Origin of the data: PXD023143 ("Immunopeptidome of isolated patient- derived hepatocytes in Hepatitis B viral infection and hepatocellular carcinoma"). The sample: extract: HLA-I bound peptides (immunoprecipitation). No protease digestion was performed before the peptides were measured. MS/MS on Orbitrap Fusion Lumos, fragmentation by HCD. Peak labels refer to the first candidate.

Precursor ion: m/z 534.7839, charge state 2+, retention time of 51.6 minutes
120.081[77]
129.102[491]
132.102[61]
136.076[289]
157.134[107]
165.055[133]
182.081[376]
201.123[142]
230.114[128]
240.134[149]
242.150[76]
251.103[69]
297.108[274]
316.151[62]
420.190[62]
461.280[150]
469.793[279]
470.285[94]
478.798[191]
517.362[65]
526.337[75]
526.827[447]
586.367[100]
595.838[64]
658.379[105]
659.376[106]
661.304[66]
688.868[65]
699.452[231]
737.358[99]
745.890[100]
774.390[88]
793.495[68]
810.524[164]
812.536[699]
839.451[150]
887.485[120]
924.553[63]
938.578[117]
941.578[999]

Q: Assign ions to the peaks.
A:
182.081 → y1 +Y
297.108 → y2 +D
839.451 → y7
230.114 → b2 +TQ
659.376 → b6
887.485 → b8 +LD
316.151 → internal SLD
136.076 → immonium Y

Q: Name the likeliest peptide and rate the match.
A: TQKTISLDY
Est. probability: 0.99
Alternatives: none close
Probably co-isolated: KELLRVAQI, 2+, precursor 535.34. Ions: y1 132.102, y5 586.367, y6 699.452, b7 810.524, y7 812.536, b8 938.578, y8 941.578